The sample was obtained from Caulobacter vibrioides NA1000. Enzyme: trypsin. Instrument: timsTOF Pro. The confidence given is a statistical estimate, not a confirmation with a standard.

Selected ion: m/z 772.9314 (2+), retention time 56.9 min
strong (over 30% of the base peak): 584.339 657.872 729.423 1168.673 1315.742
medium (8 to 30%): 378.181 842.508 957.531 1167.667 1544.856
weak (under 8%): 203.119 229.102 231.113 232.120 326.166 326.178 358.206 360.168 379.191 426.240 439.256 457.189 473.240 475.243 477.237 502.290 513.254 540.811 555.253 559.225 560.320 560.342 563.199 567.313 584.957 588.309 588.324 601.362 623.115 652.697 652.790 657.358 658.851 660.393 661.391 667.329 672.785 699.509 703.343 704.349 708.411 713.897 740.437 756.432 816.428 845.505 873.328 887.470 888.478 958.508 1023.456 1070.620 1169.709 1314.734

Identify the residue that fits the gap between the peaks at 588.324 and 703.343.
The difference is 115.019, which corresponds to aspartate (D), residue mass 115.027.

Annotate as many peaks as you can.
y4	502.29
y5 +V	601.36
y7 +AG	729.42
y8 +I	842.51
y9 +D	957.53
y10 +L	1070.62
y11 +P	1167.67
y11^2	584.34
y12 +F	1314.73
y12^2	657.87
b2 +MV	231.11
b3 +F	378.18
b4 +P	475.24
b5 +L	588.32
b6 +D	703.34
b7 +I	816.43
b8 +A	887.47
b3-18	360.17
a2	203.12
a5	560.32
int(PLDI)	439.26
int(FPLD)	473.24
int(PLDIAG)	567.31

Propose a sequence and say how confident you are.
1. MVFPLDIAGVEVVR (confident, 99%)

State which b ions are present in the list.
b2, b3, b4, b5, b6, b7 and b8.

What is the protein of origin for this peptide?
TonB-dependent receptor (CCNA_01859, A0A0H3C8C8), residues 135 to 148.

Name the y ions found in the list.
y4, y5, y7, y8, y9, y10, y11 and y12.